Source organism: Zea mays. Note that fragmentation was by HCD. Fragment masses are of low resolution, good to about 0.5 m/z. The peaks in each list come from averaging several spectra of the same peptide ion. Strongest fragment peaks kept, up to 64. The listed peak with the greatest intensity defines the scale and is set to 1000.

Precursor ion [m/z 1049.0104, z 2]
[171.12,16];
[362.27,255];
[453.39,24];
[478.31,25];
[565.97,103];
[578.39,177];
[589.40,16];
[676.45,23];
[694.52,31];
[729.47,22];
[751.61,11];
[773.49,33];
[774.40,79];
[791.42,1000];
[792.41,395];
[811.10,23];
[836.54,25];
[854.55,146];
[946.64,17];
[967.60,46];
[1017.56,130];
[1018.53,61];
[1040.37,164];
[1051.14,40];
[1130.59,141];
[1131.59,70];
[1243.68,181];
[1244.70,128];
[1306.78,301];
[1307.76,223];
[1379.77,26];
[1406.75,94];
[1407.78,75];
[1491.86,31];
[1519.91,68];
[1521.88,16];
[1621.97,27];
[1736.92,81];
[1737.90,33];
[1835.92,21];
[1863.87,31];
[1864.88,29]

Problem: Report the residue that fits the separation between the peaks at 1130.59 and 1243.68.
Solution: Gap of 113.09 observed, consistent with residue mass 113.08 for leucine or isoleucine (L/I).

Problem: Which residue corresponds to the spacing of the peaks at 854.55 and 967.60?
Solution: With a residue mass of 113.08, leucine or isoleucine (L/I) matches the gap of 113.05.

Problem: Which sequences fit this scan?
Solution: {"RDGYPSDPELIYLTDGASK": "99%"}

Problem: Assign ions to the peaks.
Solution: 791.42 (b7), 792.41 (b7 13C), 1306.78 (y12), 362.27 (y4), 1307.76 (y12 13C), 1243.68 (b11), 578.39 (y6), 1040.37 (precursor-H2O^2+), 854.55 (y8), 1130.59 (b10), 1017.56 (b9), 1244.70 (b11 13C), 565.97 (b10^2+), 1406.75 (b12), 774.40 (b7-NH3), 1407.78 (b12 13C), 1131.59 (b10 13C), 1519.91 (b13), 1018.53 (b9 13C), 967.60 (y9), 773.49 (b7-H2O), 1863.87 (b17), 1864.88 (b17 13C), 836.54 (y8-H2O), 676.45 (b6), 811.10 (b14^2+), 1835.92 (a17), 589.40 (b5)